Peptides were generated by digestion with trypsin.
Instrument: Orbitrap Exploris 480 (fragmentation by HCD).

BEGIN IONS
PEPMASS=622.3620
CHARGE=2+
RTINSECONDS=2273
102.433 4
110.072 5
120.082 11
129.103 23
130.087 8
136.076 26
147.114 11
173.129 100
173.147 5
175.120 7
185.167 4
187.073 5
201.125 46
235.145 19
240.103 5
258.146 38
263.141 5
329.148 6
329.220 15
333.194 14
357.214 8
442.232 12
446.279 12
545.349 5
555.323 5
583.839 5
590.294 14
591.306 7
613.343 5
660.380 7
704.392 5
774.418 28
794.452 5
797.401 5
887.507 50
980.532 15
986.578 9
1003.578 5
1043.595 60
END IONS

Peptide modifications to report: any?
Modifications to report: none.

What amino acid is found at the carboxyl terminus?
Lysine (K).

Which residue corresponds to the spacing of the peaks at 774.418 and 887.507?
The gap is 113.089, which matches leucine or isoleucine (L/I), residue mass 113.084.

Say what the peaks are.
| m/z | ion |
|---|---|
| 173.129 | a2 |
| 1043.595 | y9 |
| 887.507 | y7 |
| 201.125 | b2 |
| 258.146 | b3 |
| 774.418 | y6 |
| 129.103 | y1-H2O |
| 329.220 | a4 |
| 333.194 | y2 |
| 446.279 | y3 |
| 442.232 | int VIND |
| 147.114 | y1 |
| 986.578 | y8 |
| 357.214 | b4 |
| 130.087 | y1-NH3 |
| 660.380 | y5 |
| 329.148 | int NDV |
| 545.349 | y4 |

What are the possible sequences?
1. SLGVINDVLWK | 99%

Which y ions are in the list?
y1, y2, y3, y4, y5, y6, y7, y8 and y9.

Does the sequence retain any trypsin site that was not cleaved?
Count: 0.